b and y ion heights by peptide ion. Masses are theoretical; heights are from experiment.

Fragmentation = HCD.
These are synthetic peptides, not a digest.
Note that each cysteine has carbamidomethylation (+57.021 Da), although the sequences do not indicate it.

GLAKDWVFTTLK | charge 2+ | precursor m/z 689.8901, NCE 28
(147.11,39) "y1"
(171.11,52) "b2"
(242.15,19) "b3"
(260.20,31) "y2"
(361.24,27) "y3"
(370.24,11) "b4"
(385.71,2) "b7²⁺"
(459.25,5) "b8²⁺"
(462.29,29) "y4"
(485.27,39) "b5"
(509.77,4) "b9²⁺"
(560.30,4) "b10²⁺"
(569.32,78) "y9²⁺"
(604.84,100) "y10²⁺"
(609.36,44) "y5"
(661.38,11) "y11²⁺"
(671.35,14) "b6"
(708.43,29) "y6"
(770.42,24) "b7"
(894.51,40) "y7"
(917.49,11) "b8"
(1009.54,88) "y8"
(1018.54,7) "b9"
(1119.58,11) "b10"
(1137.63,21) "y9"
(1208.67,18) "y10"
(1232.67,7) "b11"

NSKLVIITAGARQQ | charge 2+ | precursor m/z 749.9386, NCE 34
(147.08,10) "y1"
(202.08,9) "b2"
(275.14,3) "y2"
(330.18,20) "b3"
(431.24,4) "y3"
(443.26,52) "b4"
(502.27,4) "y4"
(542.33,28) "b5"
(559.29,20) "y5"
(630.33,23) "y6"
(649.40,4) "y12²⁺"
(655.41,11) "b6"
(731.38,60) "y7"
(768.50,3) "b7"
(844.46,76) "y8"
(957.55,100) "y9"
(1056.62,80) "y10"
(1169.70,48) "y11"
(1297.80,2) "y12"

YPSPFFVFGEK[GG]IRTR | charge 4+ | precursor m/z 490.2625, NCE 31
(261.12,1) "b2"
(348.16,2) "b3"
(374.21,6) "y8³⁺"
(394.25,4) "y5²⁺"
(445.21,2) "b4"
(458.77,4) "y6²⁺"
(487.28,44) "y7²⁺"
(537.63,2) "y12³⁺"
(560.81,100) "y8²⁺"
(592.28,12) "b5"
(610.35,28) "y9²⁺"
(683.88,8) "y10²⁺"
(739.34,16) "b6"
(757.42,2) "y11²⁺"
(805.94,2) "y12²⁺"
(838.41,4) "b7"